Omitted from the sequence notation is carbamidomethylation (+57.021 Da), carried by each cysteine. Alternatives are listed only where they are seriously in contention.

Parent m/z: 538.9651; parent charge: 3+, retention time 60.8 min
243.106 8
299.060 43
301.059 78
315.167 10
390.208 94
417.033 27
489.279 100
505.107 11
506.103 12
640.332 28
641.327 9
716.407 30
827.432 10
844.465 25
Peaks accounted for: 315.167 = int(LSN); 390.208 = y4; 489.279 = y5; 640.332 = b6-18; 641.327 = b6-17; 716.407 = y7; 827.432 = y8-17; 844.465 = y8
Candidate: ETLSNLIQNLVGASR (confidence 0.90)
Modifications: none; Monoisotopic mass: 1613.8737 Da; Protein: Uncharacterized protein (NEZAVI_LOCUS7854, A0A9P0MPH9); Taxon: Nezara viridula

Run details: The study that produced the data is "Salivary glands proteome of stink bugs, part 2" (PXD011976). Material from Nezara viridula was analysed. Experimental condition: material: salivary glands; sex and stage: mature female; extract: soluble protein extract, trypsin digest. The sample was digested using trypsin. Note that the instrument was Q Exactive Plus.